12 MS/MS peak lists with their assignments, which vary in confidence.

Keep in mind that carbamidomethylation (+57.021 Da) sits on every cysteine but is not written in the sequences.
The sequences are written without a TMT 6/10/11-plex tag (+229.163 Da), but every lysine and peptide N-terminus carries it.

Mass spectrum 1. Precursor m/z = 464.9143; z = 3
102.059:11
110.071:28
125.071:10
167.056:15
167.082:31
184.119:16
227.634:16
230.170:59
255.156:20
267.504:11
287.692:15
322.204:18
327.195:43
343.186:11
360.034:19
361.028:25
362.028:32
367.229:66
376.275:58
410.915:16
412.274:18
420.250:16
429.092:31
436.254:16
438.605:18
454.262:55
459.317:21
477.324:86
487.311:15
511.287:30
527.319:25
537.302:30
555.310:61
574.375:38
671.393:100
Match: HSTPS[+79.9663]PTK
Reliability: firm, 98%
Formula: C52[13C]8H100N13[15N]2O20P; Calculated mass: 1391.7216 Da; Matched intensity: 56%; Cleavages seen: 6 of 7; Precursor neutral mass: 1391.721 Da
Assigned peaks: 110.071 -> imm H; 184.119 -> b1(2+); 227.634 -> b2(2+); 230.170 -> whole tag; 287.692 -> y3(2+); 322.204 -> y4-98(2+); 367.229 -> b1; 376.275 -> y1; 436.254 -> b2-18; 454.262 -> b2; 459.317 -> y2-18; 477.324 -> y2; 527.319 -> a3; 537.302 -> b3-18; 555.310 -> b3; 574.375 -> y3

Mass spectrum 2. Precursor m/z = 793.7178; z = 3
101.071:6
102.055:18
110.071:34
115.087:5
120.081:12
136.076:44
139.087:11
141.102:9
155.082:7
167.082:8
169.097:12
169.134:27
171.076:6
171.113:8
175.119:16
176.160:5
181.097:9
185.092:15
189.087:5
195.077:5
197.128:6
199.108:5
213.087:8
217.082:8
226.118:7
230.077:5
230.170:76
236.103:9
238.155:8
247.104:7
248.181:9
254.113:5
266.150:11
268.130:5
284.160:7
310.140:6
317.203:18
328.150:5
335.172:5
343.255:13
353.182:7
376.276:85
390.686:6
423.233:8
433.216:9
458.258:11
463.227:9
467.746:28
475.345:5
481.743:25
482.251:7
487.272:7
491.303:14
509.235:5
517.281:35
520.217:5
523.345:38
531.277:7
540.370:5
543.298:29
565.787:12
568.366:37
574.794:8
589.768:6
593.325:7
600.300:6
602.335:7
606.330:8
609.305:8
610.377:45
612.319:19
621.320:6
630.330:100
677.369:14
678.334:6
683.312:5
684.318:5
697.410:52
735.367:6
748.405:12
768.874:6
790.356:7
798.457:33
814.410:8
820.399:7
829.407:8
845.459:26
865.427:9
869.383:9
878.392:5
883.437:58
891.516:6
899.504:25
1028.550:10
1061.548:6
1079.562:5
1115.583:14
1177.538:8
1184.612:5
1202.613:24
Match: SPESPSS[+79.9663]PVSSETTSSFK
Reliability: good, 95%
Formula: C93[13C]8H162N21[15N]2O40P; Calculated mass: 2378.1296 Da; Matched intensity: 48%; Cleavages seen: 13 of 17; Precursor neutral mass: 2378.132 Da
Assigned peaks: 102.055 -> imm E; 120.081 -> imm F; 230.170 -> whole tag; 266.150 -> PVS-18 internal; 284.160 -> PVS internal; 317.203 -> b1; 376.276 -> y1; 523.345 -> y2; 543.298 -> b3; 602.335 -> a4; 610.377 -> y3; 612.319 -> b4-18; 630.330 -> b4; 697.410 -> y4; 798.457 -> y5; 814.410 -> b6; 883.437 -> b7-98; 899.504 -> y6; 1028.550 -> y7; 1079.562 -> b9-98; 1115.583 -> y8; 1177.538 -> b9; 1184.612 -> y9-18; 1202.613 -> y9

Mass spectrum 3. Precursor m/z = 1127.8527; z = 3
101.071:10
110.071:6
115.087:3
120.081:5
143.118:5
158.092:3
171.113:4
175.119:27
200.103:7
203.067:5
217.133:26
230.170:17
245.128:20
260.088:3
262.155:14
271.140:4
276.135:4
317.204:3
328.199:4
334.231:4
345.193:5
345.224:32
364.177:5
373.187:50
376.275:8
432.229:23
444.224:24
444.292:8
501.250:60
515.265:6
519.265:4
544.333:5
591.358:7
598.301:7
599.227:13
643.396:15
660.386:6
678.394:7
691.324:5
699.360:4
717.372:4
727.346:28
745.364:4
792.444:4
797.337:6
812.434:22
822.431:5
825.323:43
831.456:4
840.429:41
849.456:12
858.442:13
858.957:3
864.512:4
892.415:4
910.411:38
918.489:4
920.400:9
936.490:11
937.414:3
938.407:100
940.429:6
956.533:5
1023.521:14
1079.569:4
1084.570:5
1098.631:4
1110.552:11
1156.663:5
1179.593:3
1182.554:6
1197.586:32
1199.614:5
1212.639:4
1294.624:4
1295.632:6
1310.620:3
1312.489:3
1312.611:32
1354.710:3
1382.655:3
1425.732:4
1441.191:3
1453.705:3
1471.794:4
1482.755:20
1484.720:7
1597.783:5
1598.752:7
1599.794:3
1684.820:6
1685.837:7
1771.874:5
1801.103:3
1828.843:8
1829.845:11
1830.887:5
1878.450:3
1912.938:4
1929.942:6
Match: SDS[+79.9663]PEIPFQAATGSSDGLDSSSSGNSFVGLR
Reliability: firm, 99%
Formula: C136[13C]4H219N37[15N]O57P; Calculated mass: 3380.5248 Da; Matched intensity: 71%; Cleavages seen: 17 of 30; Precursor neutral mass: 3380.536 Da
Assigned peaks: 101.071 -> imm Q; 120.081 -> imm F; 143.118 -> GL-28 internal; 158.092 -> y1-17; 171.113 -> GL internal; 175.119 -> y1; 200.103 -> QA internal; 203.067 -> SD internal; 217.133 -> PF-28 internal; 230.170 -> whole tag; 245.128 -> PF internal; 260.088 -> SDG internal; 271.140 -> QAA internal; 276.135 -> FQ internal; 317.204 -> b1; 328.199 -> y3-17; 345.224 -> y3; 373.187 -> PFQ internal; 432.229 -> b2; 444.224 -> PFQA internal; 444.292 -> y4; 501.250 -> b3-98; 515.265 -> PFQAA internal; 591.358 -> y5; 598.301 -> b4-98; 599.227 -> b3; 660.386 -> y6-18; 678.394 -> y6; 727.346 -> b5-98; 825.323 -> b5; 840.429 -> b6-98; 849.456 -> y8; 910.411 -> a6; 920.400 -> b6-18; 936.490 -> y9; 938.407 -> b6; 1023.521 -> y10; 1110.552 -> y11; 1197.586 -> y12; 1312.611 -> y13; 1599.794 -> b14-98; 1828.843 -> y19; 1829.845 -> y19 13C

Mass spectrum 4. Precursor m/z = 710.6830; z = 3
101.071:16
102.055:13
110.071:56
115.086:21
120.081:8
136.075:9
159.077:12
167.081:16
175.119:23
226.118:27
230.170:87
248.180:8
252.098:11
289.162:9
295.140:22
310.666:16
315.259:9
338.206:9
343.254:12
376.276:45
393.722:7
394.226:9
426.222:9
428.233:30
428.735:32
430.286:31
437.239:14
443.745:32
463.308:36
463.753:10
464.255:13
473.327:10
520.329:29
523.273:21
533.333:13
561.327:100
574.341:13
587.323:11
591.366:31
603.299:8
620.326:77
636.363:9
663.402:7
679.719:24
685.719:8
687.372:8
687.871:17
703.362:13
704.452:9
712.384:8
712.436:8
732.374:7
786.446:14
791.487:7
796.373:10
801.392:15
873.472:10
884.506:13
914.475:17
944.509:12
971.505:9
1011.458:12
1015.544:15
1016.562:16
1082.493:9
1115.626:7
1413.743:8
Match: LSMPQSAAVNTT[+79.9663]PPHNR
Reliability: good, 95%
Formula: C84[13C]4H146N26[15N]O30PS; Calculated mass: 2129.0292 Da; Matched intensity: 44%; Cleavages seen: 12 of 16; Precursor neutral mass: 2129.027 Da
Assigned peaks: 101.071 -> imm Q; 110.071 -> imm H; 175.119 -> y1; 230.170 -> whole tag; 289.162 -> y2; 310.666 -> y5(2+); 315.259 -> a1; 343.254 -> b1; 426.222 -> y3; 430.286 -> b2; 523.273 -> y4; 533.333 -> a3; 561.327 -> b3; 603.299 -> y5-17; 620.326 -> y5; 703.362 -> y6-98; 786.446 -> b5; 873.472 -> b6; 944.509 -> b7; 1015.544 -> b8

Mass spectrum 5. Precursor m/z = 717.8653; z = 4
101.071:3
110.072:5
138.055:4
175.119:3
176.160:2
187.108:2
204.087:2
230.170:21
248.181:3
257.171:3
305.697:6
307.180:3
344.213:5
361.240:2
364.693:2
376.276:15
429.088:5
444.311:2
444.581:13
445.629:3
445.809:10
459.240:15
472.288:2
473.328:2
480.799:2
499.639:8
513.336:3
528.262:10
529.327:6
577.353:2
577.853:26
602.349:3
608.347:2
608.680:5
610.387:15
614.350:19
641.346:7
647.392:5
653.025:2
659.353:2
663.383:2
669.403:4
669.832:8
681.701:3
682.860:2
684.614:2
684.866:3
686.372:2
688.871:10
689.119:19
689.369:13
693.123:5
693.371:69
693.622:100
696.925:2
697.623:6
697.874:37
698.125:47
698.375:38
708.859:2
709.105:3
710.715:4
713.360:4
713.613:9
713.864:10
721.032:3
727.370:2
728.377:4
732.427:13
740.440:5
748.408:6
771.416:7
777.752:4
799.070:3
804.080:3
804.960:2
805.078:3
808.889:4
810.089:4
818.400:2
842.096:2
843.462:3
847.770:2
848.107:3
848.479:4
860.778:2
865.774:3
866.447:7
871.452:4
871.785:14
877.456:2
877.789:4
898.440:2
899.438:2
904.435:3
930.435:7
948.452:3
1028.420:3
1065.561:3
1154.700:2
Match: NDS[+79.9663]LSSDQSESVRPPPPRPHK
Reliability: tentative, 55%
Also possible: NDSLS[+79.9663]SDQSESVRPPPPRPHK - speculative, 15%; NDSLSSDQS[+79.9663]ESVRPPPPRPHK - speculative, 10%; NDSLSS[+79.9663]DQSESVRPPPPRPHK - speculative, 10%
Positional isomers that this scan does not fully resolve.
Precursor neutral mass: 2867.432 Da
Assigned peaks, assuming the first: 101.071 -> imm Q; 110.072 -> imm H; 230.170 -> whole tag; 257.171 -> y2(2+); 305.697 -> y3(2+); 344.213 -> b1; 376.276 -> y1; 459.240 -> b2; 472.288 -> y6-17(2+); 480.799 -> y6(2+); 499.639 -> y11(3+); 513.336 -> y2; 528.262 -> b3-98; 529.327 -> y7(2+); 577.853 -> y8(2+); 610.387 -> y3; 614.350 -> y14(3+); 641.346 -> b4-98; 647.392 -> y9-17(2+); 681.701 -> y16(3+); 693.371 -> p-98(4+); 693.622 -> p-98(4+) 13C; 696.925 -> y10-17(2+); 710.715 -> y17(3+); 713.360 -> p-18(4+); 713.613 -> p-17(4+); 713.864 -> p-17(4+) 13C; 728.377 -> b5-98; 740.440 -> y11-17(2+); 748.408 -> y18(3+); 804.080 -> y19(3+); 804.960 -> y12-17(2+); 808.889 -> b13-98(2+); 848.479 -> y13-17(2+); 930.435 -> b7-98; 1028.420 -> b7; 1065.561 -> y17(2+); 1154.700 -> y8

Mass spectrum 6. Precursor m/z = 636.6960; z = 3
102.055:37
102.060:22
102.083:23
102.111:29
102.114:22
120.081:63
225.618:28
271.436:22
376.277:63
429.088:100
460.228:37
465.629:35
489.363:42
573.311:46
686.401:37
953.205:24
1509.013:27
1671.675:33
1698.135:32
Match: DDLLLTDFEGALK
Reliability: good, 90%
Formula: C81[13C]8H144N16[15N]2O27; Calculated mass: 1907.0657 Da; Matched intensity: 45%; Cleavages seen: 5 of 12; Precursor neutral mass: 1907.066 Da
Assigned peaks: 102.055 -> imm E; 120.081 -> imm F; 376.277 -> y1; 460.228 -> b2; 489.363 -> y2; 573.311 -> b3; 686.401 -> b4

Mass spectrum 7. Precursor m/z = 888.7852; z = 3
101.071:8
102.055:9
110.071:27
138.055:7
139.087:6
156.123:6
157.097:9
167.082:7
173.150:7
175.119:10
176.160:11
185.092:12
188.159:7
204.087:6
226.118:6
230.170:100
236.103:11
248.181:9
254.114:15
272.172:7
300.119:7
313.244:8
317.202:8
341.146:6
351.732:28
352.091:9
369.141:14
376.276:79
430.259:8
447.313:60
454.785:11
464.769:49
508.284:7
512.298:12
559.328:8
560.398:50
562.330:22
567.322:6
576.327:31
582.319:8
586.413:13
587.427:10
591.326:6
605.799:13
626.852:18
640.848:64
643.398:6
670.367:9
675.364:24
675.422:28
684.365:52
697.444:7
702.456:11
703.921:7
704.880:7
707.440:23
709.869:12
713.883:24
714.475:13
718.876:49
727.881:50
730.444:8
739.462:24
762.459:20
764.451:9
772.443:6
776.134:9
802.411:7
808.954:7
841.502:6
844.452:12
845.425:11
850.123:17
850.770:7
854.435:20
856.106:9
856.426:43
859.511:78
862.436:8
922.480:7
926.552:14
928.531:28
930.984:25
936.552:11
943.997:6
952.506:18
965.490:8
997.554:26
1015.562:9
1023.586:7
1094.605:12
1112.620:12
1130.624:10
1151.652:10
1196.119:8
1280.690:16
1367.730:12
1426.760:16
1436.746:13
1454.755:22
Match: KDSFSQESSPSS[+79.9663]PSDLAK
Reliability: good, 95%
Formula: C103[13C]12H186N24[15N]3O42P; Calculated mass: 2663.3300 Da; Matched intensity: 61%; Cleavages seen: 14 of 17; Precursor neutral mass: 2663.334 Da
Assigned peaks: 101.071 -> imm Q; 102.055 -> imm E; 157.097 -> SP-28 internal; 167.082 -> SP-18 internal; 185.092 -> SP internal; 230.170 -> whole tag; 300.119 -> PSD internal; 351.732 -> b2(2+); 352.091 -> PSS[+79.9663] internal; 376.276 -> y1; 430.259 -> y6(2+); 447.313 -> y2; 464.769 -> y7-98(2+); 508.284 -> y8-98(2+); 512.298 -> b5(2+); 560.398 -> y3; 567.322 -> b6-18(2+); 576.327 -> b6(2+); 587.427 -> b1; 605.799 -> y9(2+); 640.848 -> b7(2+); 675.364 -> b8-18(2+); 675.422 -> y4; 684.365 -> b8(2+); 702.456 -> b2; 718.876 -> b9-18(2+); 727.881 -> b9(2+); 762.459 -> y5; 841.502 -> y6-18; 854.435 -> b12-98(2+); 859.511 -> y6; 928.531 -> y7-98; 936.552 -> b4; 1015.562 -> y8-98; 1023.586 -> b5; 1112.620 -> y9-98; 1151.652 -> b6; 1280.690 -> b7; 1367.730 -> b8; 1426.760 -> a9; 1436.746 -> b9-18; 1454.755 -> b9

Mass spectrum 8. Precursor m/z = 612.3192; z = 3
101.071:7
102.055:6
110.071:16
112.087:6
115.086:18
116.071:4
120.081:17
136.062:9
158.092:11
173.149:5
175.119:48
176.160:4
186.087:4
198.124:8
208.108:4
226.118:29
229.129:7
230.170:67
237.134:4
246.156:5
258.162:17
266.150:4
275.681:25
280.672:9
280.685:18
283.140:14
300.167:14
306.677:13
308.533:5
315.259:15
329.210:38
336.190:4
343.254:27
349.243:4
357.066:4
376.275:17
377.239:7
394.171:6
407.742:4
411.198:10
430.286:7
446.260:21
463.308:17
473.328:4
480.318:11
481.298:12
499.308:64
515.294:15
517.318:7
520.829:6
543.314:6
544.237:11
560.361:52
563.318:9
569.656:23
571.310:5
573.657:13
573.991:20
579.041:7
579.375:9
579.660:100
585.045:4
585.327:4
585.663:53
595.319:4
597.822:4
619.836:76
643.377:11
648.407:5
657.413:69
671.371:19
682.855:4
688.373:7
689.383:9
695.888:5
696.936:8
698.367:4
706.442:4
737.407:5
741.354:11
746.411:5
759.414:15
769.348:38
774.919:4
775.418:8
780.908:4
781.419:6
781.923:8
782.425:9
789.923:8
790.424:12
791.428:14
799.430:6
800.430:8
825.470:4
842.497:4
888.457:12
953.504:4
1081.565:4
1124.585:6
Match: LSS[+79.9663]PPREFPPATAR
Reliability: firm, 99%
Formula: C76[13C]4H129N21[15N]O25P; Calculated mass: 1833.9341 Da; Matched intensity: 39%; Cleavages seen: 10 of 13; Precursor neutral mass: 1833.936 Da
Assigned peaks: 102.055 -> imm E; 112.087 -> imm R-17; 120.081 -> imm F; 158.092 -> y1-17; 175.119 -> y1; 229.129 -> y2-17; 230.170 -> whole tag; 246.156 -> y2; 266.150 -> PPA internal; 306.677 -> y6(2+); 315.259 -> a1; 343.254 -> b1; 430.286 -> b2; 499.308 -> b3-98; 515.294 -> y5; 563.318 -> b8-98(2+); 571.310 -> y10(2+); 579.660 -> p-98(3+); 595.319 -> y6-17; 619.836 -> y11(2+); 695.888 -> b11-98(2+); 746.411 -> b12-98(2+); 759.414 -> y7; 781.923 -> b13-98(2+); 782.425 -> b13-98(2+) 13C; 888.457 -> y8; 1124.585 -> y10-17

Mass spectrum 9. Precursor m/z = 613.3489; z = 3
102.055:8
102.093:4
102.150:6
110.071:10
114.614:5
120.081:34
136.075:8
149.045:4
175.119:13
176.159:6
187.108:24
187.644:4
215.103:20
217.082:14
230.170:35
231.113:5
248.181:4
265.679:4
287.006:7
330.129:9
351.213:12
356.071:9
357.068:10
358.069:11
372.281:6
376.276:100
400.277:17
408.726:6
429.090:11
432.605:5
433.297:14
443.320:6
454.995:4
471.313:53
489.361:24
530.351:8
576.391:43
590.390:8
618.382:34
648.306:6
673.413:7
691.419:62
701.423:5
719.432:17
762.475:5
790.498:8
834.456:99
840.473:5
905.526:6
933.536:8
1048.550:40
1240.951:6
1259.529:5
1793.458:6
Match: GLAFTDVDVDSIK
Reliability: firm, 99%
Formula: C77[13C]8H138N16[15N]2O26; Calculated mass: 1837.0239 Da; Matched intensity: 74%; Cleavages seen: 10 of 12; Precursor neutral mass: 1837.025 Da
Assigned peaks: 120.081 -> imm F; 187.108 -> DV-28 internal; 215.103 -> DV internal; 217.082 -> TD internal; 230.170 -> whole tag; 330.129 -> DVD internal; 372.281 -> a2; 376.276 -> y1; 400.277 -> b2; 443.320 -> a3; 471.313 -> b3; 489.361 -> y2; 576.391 -> y3; 590.390 -> a4; 618.382 -> b4; 673.413 -> y4-18; 691.419 -> y4; 701.423 -> b5-18; 719.432 -> b5; 834.456 -> b6; 1048.550 -> b8

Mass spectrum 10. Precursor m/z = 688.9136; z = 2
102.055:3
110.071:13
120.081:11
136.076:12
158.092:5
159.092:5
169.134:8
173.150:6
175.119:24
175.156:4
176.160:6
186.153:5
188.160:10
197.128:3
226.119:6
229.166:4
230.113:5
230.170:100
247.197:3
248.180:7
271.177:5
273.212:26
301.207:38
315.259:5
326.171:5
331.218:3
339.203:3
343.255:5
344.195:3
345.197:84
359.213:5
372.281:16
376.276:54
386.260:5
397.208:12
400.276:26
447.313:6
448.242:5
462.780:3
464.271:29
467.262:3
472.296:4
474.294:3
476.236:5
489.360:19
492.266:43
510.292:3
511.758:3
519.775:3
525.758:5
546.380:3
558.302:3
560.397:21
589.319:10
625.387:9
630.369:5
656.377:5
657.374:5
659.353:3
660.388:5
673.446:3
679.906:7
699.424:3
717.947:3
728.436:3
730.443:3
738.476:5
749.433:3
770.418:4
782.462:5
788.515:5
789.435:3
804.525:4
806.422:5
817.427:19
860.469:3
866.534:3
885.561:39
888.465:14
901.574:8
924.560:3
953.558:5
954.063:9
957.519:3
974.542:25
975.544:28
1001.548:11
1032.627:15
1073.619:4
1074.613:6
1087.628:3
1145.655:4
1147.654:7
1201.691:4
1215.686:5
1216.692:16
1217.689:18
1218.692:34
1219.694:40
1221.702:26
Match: DFPVEAIK
Reliability: firm, 99%
Formula: C59[13C]8H107N11[15N]2O17; Calculated mass: 1375.8117 Da; Matched intensity: 45%; Cleavages seen: 6 of 7; Precursor neutral mass: 1375.813 Da
Assigned peaks: 102.055 -> imm E; 120.081 -> imm F; 230.170 -> whole tag; 326.171 -> PVE internal; 344.195 -> FPV internal; 345.197 -> b1; 376.276 -> y1; 397.208 -> PVEA internal; 464.271 -> a2; 489.360 -> y2; 492.266 -> b2; 510.292 -> PVEAI internal; 560.397 -> y3; 589.319 -> b3; 679.906 -> p-18(2+); 788.515 -> y5; 789.435 -> a5; 817.427 -> b5; 860.469 -> a6; 885.561 -> y6; 888.465 -> b6; 1001.548 -> b7; 1032.627 -> y7

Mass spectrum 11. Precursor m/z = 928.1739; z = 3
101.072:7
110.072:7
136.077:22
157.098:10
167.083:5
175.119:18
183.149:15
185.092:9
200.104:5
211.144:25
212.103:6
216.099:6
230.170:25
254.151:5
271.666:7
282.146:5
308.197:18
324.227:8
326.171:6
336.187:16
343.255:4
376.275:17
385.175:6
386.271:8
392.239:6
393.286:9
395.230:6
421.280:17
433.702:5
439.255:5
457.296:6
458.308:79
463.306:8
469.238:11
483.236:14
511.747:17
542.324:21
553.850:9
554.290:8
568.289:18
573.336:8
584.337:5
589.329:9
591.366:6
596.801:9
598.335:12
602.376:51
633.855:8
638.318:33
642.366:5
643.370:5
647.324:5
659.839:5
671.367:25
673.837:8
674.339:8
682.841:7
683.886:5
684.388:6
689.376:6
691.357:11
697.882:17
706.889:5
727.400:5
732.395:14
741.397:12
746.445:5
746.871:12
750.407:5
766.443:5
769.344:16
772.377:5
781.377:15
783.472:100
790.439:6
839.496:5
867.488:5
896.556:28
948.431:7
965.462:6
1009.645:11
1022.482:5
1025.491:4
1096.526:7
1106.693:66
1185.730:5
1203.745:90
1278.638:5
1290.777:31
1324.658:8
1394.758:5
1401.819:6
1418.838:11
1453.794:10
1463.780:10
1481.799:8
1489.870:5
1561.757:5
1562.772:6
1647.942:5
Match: RSS[+79.9663]EPVGLGTAQSPPLLPLDLGIR
Reliability: tentative, 50%
Also possible: RS[+79.9663]SEPVGLGTAQSPPLLPLDLGIR - tentative, 50%
Positional isomers that this scan does not fully resolve.
Precursor neutral mass: 2781.500 Da
Assigned peaks, assuming the first: 101.072 -> imm Q; 157.098 -> VG internal; 167.083 -> SP-18 internal; 175.119 -> y1; 183.149 -> PL-28 internal; 185.092 -> SP internal; 200.104 -> AQ internal; 211.144 -> PL internal; 216.099 -> QS internal; 230.170 -> whole tag; 254.151 -> PVG internal; 271.666 -> b3-98(2+); 282.146 -> SPP internal; 308.197 -> PPL internal; 324.227 -> PLL internal; 326.171 -> EPV internal; 336.187 -> b4-98(2+); 385.175 -> b4(2+); 386.271 -> b1; 392.239 -> y7(2+); 395.230 -> SPPL internal; 421.280 -> PPLL internal; 433.702 -> b5(2+); 439.255 -> LPLD internal; 458.308 -> y4; 483.236 -> b6(2+); 511.747 -> b7(2+); 542.324 -> b3-98; 553.850 -> y10(2+); 568.289 -> b8(2+); 573.336 -> y5; 596.801 -> b9(2+); 598.335 -> b10-98(2+); 602.376 -> y11(2+); 633.855 -> b11-98(2+); 638.318 -> b10-18(2+); 647.324 -> b10(2+); 671.367 -> b4-98; 673.837 -> b11-18(2+); 674.339 -> b11-18(2+) 13C; 682.841 -> b11(2+); 697.882 -> b12-98(2+); 741.397 -> b13-98(2+); 746.871 -> b12(2+); 766.443 -> y7-17; 769.344 -> b4; 781.377 -> b13-18(2+); 783.472 -> y7; 867.488 -> b6-98; 896.556 -> y8; 948.431 -> b6-17; 965.462 -> b6; 1009.645 -> y9; 1022.482 -> b7; 1106.693 -> y10; 1185.730 -> y11-18; 1203.745 -> y11; 1290.777 -> y12; 1394.758 -> b12-98; 1401.819 -> y13-17; 1418.838 -> y13; 1481.799 -> b13-98; 1489.870 -> y14; 1561.757 -> b13-18; 1562.772 -> b13-18 13C; 1647.942 -> y16

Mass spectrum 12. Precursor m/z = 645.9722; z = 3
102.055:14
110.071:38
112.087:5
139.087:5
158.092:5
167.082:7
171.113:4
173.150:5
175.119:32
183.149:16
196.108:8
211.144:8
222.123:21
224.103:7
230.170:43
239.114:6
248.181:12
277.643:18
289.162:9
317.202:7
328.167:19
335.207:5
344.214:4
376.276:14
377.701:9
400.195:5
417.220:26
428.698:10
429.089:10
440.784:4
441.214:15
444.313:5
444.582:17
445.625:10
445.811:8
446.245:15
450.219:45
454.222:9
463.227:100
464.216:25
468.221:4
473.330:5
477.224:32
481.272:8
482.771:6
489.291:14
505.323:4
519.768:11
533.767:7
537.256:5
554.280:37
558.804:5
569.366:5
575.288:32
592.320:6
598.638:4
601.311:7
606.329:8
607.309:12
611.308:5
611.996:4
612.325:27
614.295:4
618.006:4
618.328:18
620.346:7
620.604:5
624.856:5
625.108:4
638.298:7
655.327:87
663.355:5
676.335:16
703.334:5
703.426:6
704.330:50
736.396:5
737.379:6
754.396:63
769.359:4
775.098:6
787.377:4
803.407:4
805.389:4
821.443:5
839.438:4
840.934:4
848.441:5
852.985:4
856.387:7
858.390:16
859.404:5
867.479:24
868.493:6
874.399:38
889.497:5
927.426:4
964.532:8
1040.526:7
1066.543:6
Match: SEEETS[+79.9663]PLVTHQNR
Reliability: good, 95%
Also possible: SEEET[+79.9663]SPLVTHQNR - speculative, 5%
Positional isomers that this scan does not fully resolve.
Formula: C74[13C]4H128N22[15N]O32P; Calculated mass: 1934.8938 Da; Matched intensity: 48%; Cleavages seen: 12 of 13; Precursor neutral mass: 1934.895 Da
Assigned peaks, assuming the first: 102.055 -> imm E; 110.071 -> imm H; 112.087 -> imm R-17; 158.092 -> y1-17; 175.119 -> y1; 183.149 -> PL-28 internal; 211.144 -> PL internal; 230.170 -> whole tag; 239.114 -> TH internal; 277.643 -> y4(2+); 289.162 -> y2; 317.202 -> b1; 328.167 -> y5(2+); 377.701 -> y6(2+); 400.195 -> y3-17; 417.220 -> y3; 446.245 -> b2; 482.771 -> y8(2+); 537.256 -> y4-17; 554.280 -> y4; 575.288 -> b3; 638.298 -> y5-17; 655.327 -> y5; 676.335 -> a4; 704.330 -> b4; 754.396 -> y6; 867.479 -> y7; 874.399 -> b6-98; 964.532 -> y8

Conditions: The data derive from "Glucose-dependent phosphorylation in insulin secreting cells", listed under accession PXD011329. Material from Rattus norvegicus was analysed. The study asks how glucose stimulation changes protein phosphorylation and kinase activity over time in insulin-secreting rat beta-cells. INS-1E cells were exposed to high glucose (16.7 mM) or kept at low glucose (2.5 mM) for 5, 30 and 60 min. Samples were TMT10plex-multiplexed, so each run holds several conditions, and both phospho-enriched and non-enriched fractions were analysed. Protein cleavage by trypsin. Acquired on LTQ Orbitrap Elite.